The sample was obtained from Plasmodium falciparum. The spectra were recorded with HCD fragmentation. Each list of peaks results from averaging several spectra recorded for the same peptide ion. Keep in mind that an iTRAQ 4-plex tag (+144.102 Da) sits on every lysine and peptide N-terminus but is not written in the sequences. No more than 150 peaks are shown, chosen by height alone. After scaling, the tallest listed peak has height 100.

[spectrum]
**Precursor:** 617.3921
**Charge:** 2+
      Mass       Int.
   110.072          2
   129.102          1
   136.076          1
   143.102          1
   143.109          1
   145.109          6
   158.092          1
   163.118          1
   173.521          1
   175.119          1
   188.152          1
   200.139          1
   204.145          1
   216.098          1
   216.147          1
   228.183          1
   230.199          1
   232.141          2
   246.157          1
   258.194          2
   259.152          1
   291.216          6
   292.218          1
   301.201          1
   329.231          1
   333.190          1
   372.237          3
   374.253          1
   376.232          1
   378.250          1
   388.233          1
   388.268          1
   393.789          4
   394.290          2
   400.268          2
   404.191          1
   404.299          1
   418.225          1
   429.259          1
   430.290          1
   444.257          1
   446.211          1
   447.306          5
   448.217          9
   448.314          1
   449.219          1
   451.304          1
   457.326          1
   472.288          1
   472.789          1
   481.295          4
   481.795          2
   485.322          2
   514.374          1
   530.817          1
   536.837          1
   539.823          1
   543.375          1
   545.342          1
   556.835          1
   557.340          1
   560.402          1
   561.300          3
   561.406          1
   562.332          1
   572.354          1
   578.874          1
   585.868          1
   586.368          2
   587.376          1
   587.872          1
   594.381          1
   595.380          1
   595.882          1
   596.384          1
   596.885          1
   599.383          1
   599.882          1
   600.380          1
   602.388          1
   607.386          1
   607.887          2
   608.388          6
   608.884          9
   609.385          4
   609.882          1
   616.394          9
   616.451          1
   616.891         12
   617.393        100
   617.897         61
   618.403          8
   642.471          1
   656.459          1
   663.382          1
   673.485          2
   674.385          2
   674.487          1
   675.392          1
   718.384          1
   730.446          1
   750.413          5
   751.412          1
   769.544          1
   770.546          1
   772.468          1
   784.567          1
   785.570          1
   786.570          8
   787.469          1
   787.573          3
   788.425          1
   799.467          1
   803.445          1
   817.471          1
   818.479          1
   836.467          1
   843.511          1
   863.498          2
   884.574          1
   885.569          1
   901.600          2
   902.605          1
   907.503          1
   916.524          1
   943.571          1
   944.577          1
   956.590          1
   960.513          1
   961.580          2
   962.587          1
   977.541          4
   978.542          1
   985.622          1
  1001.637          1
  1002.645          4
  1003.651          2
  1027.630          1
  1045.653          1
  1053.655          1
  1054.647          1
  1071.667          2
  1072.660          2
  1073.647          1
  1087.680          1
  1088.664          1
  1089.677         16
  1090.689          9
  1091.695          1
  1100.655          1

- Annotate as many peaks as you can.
  y1 +K	291.216
y3 +IR	560.402
y4 +L	673.485
y5 +L	786.570
y5²⁺	393.789
y6 +D	901.600
y6²⁺	451.304
y7 +T	1002.645
b1 +S	232.141
b2 +T	333.190
b3 +D	448.217
b4 +L	561.300
b5 +L	674.385
b6 +I	787.469
b7 +R	943.571
b7²⁺	472.288
y2-NH3	430.290
y3-NH3	543.375
y4-NH3	656.459
y5-NH3	769.544
y6-NH3	884.574
y7-NH3	985.622
a1	204.145
prec-H2O²⁺	608.388
prec-NH3²⁺	608.884
prec²⁺	617.393
tag ion	145.109
y1+i	292.218
y5²⁺+i	394.290
b3+i	449.219
b7²⁺+i	472.789
y3+i	561.406
prec-NH3²⁺+i	609.385
prec-NH3²⁺+2i	609.882
prec²⁺+i	617.897
prec²⁺+2i	618.403
y4+i	674.487
b5+i	675.392
y5-NH3+i	770.546
y5+i	787.573
y6-NH3+i	885.569
y6+i	902.605
b7+i	944.577
y7+i	1003.651

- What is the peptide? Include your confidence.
  #1 STDLLIRK: 0.99

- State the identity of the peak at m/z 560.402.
  You are looking at y3 at m/z 560.402, which corresponds to the last 3 residues (IRK), charge 1+.